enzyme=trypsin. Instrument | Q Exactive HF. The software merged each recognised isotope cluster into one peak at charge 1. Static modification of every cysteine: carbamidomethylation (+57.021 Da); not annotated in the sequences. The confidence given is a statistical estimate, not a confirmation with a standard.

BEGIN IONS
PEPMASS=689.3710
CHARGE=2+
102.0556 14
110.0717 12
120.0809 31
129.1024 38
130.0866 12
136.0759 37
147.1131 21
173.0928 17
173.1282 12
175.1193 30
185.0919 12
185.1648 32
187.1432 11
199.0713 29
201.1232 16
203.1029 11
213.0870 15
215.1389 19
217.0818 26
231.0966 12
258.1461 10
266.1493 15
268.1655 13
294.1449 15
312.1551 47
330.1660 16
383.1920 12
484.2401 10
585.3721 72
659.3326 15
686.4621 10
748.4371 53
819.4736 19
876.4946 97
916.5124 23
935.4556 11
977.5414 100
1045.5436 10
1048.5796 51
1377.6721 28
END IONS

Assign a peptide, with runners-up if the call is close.
ESLATGAYPITVR, 99%

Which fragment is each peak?
m/z 102.0556: a1
m/z 136.0759: Imm-Y
m/z 173.0928: AT internal
m/z 173.1282: SL-CO internal
m/z 175.1193: y1
m/z 187.1432: IT-CO internal
m/z 199.0713: b2-H2O
m/z 201.1232: SL internal
m/z 215.1389: IT internal
m/z 217.0818: b2
m/z 312.1551: b3-H2O
m/z 330.1660: b3
m/z 383.1920: b4-H2O
m/z 484.2401: b5-H2O
m/z 585.3721: y5
m/z 748.4371: y6
m/z 819.4736: y7
m/z 876.4946: y8
m/z 977.5414: y9
m/z 1048.5796: y10

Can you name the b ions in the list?
b2 and b3.

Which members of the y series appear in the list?
y1, y5, y6, y7, y8, y9 and y10.